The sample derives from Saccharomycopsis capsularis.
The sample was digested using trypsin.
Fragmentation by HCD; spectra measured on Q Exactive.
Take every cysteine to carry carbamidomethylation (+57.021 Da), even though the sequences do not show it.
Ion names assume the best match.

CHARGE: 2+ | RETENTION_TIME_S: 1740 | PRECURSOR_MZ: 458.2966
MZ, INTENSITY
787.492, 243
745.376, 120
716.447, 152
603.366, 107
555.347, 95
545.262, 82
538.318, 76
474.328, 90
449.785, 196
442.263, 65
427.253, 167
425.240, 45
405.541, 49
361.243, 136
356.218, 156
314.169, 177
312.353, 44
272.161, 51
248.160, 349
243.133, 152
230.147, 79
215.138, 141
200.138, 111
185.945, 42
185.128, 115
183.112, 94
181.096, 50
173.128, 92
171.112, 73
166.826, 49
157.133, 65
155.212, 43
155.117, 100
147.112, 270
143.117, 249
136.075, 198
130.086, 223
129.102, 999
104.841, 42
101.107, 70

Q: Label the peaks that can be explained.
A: y1 at 147.112, y2 at 248.160, y3 at 361.243, y4 at 474.328, y5 at 603.366, y6 at 716.447, y7 at 787.492, b2 at 200.138, b4 at 442.263, b5 at 555.347, y1-H2O at 129.102, y1-NH3 at 130.086, y2-H2O at 230.147, b2-NH3 at 183.112, b4-NH3 at 425.240, b5-NH3 at 538.318, a1 at 101.107, precursor-NH3²⁺ at 449.785, int. AI-CO at 157.133, int. AI at 185.128, int. IT at 215.138, int. IE at 243.133, int. AIE at 314.169, int. IEI at 356.218, int. AIEI at 427.253

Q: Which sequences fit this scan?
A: KAIEIITK
Certainty: 99%

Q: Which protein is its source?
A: Small ribosomal subunit protein eS1 (RPS1, A0AAV5QIK4, Saccharomycopsis crataegensis), residues 167 to 174.

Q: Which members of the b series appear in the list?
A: b2, b4 and b5.